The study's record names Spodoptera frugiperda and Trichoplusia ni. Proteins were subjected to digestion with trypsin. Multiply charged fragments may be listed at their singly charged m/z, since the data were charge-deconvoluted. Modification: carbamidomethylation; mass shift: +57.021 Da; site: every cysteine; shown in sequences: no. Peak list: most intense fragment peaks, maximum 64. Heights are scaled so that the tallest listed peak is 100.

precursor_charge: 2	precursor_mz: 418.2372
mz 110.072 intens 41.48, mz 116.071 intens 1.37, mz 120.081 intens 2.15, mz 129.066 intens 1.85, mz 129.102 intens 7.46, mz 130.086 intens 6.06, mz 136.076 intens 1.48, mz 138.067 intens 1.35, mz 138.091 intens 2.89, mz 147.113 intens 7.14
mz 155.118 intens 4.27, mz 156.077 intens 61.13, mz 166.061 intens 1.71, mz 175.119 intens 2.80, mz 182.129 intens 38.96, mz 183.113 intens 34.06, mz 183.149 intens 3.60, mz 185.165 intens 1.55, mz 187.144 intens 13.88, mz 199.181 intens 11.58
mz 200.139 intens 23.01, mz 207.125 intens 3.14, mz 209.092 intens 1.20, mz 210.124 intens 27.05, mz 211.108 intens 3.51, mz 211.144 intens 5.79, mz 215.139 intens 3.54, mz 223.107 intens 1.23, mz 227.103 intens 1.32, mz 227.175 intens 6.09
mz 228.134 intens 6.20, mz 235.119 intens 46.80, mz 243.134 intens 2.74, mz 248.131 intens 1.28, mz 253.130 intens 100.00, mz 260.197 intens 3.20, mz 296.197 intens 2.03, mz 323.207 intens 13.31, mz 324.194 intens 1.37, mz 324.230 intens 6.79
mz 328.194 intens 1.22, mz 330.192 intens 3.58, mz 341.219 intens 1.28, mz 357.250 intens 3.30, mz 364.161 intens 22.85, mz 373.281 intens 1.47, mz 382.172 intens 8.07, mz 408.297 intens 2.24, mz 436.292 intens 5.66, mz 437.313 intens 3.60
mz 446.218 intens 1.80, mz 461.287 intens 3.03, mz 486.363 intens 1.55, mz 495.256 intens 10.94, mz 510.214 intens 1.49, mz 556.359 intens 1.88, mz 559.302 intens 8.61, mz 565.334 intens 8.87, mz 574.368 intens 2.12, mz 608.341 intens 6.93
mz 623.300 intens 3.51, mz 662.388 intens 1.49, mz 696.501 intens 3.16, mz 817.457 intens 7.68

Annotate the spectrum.
y1 = 156.077; y2 = 253.130; y3 = 382.172; y4 = 495.256; y4^2 = 248.131; y5 = 608.341; b2 = 228.134; b3 = 341.219; y1-H2O = 138.067; y2-H2O = 235.119; y3-H2O = 364.161; b2-H2O = 210.124; b2-NH3 = 211.108; b3-H2O = 323.207; b3-NH3 = 324.194; b4-H2O = 436.292; b5-H2O = 565.334; b6-H2O = 662.388; a2 = 200.139; int. II-CO = 199.181; int. EP-H2O = 209.092; int. IE-CO = 215.139; int. EP = 227.103; int. II = 227.175; int. IE = 243.134; imm. H = 110.072

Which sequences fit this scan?
1) QVIIEPH (confident, 99%)

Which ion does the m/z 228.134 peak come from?
m/z 228.134 is assigned as b2, that is, the first 2 residues (QV), charge 1+.

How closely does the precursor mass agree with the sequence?
The error is -0.1 ppm relative to the theoretical m/z of 418.2373.

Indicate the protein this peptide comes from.
rRNA 2'-O-methyltransferase fibrillarin (LOC118276839, A0A2H1V073, Spodoptera frugiperda), residues 85 to 91 (not unique: other genes encoding it, 1).